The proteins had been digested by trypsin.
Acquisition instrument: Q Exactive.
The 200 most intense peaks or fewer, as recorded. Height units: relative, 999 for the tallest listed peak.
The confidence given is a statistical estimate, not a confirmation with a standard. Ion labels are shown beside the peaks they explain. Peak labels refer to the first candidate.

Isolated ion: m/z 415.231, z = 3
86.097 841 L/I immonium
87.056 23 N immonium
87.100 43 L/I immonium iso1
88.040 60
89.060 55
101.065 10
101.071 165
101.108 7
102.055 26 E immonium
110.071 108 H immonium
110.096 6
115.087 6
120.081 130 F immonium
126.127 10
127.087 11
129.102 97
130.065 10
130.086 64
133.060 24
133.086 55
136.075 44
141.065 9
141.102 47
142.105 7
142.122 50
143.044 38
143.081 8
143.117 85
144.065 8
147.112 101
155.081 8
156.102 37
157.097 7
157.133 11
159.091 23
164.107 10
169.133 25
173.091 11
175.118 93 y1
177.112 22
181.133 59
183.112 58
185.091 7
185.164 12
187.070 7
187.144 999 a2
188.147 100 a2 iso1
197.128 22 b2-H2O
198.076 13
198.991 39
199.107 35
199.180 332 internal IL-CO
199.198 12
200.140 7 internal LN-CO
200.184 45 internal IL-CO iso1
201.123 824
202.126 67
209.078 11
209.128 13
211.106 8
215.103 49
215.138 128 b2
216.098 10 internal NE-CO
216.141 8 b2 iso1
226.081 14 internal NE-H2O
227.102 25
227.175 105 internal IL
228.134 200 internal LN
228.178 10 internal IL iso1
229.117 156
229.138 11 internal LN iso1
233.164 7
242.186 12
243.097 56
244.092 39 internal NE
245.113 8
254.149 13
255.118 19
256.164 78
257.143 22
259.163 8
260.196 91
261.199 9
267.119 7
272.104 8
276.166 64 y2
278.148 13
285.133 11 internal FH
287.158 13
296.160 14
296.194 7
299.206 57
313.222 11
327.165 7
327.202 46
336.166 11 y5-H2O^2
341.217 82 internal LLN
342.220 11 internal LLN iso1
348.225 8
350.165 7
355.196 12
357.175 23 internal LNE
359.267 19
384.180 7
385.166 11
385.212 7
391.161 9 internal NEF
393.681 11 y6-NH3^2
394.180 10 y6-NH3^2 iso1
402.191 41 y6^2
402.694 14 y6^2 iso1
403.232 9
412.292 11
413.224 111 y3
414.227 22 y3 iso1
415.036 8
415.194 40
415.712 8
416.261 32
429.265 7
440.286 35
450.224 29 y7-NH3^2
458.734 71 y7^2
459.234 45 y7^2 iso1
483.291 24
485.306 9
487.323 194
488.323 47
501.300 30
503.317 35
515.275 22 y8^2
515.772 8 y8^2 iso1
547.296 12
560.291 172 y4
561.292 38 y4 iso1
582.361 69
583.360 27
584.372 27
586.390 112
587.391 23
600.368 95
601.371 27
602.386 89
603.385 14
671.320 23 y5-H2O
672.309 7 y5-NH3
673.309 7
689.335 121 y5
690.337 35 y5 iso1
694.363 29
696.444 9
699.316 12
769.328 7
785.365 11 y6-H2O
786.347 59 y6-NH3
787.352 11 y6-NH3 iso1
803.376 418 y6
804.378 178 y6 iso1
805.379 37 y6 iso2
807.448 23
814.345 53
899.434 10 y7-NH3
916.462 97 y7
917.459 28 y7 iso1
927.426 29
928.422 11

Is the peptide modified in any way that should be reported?
No.

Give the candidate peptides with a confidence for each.
TILLNEFHTR
Confidence: 0.99

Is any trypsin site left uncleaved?
Count: 0.

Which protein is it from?
Nucleolar pre-ribosomal-associated protein 1 (URB1, P34241), residues 478 to 487.